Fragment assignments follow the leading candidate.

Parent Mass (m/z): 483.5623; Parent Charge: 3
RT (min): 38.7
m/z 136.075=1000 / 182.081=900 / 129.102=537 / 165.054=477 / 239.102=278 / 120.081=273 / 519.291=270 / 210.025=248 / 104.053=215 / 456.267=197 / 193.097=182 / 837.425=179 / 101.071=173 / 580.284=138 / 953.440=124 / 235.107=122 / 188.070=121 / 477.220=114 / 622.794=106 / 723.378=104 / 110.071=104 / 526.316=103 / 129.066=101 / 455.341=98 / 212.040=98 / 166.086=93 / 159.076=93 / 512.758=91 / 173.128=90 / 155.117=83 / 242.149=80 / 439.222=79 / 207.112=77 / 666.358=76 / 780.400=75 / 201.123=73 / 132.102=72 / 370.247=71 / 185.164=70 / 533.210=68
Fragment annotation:
Y immonium	136.075
y1	182.081
y2	239.102
M immonium	104.053
b8	953.440
b8++	477.220
Suggested sequence: KAKYESDMVTGGY
Estimated confidence: good
Close rivals: none close
Formula: C63H97N15O22S; Calculated monoisotopic mass: 1447.6653 Da; Error: -0.2 ppm; Matched intensity: 35%; Backbone bonds with an ion: 3 of 12; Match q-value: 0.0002; Taxon: Homo sapiens; Precursor neutral mass: 1447.665 Da

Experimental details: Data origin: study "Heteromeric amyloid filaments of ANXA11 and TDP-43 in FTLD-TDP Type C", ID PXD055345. The sample originates from Homo sapiens. Sample details: material: prefrontal cortex, sarkosyl-insoluble filament extract; clinical group: FTLD-TDP type C; extract: sarkosyl-insoluble, chymotrypsin digest; fraction: 2. The digestion used chymotrypsin. Instrument = Q Exactive Plus; fragmentation = HCD.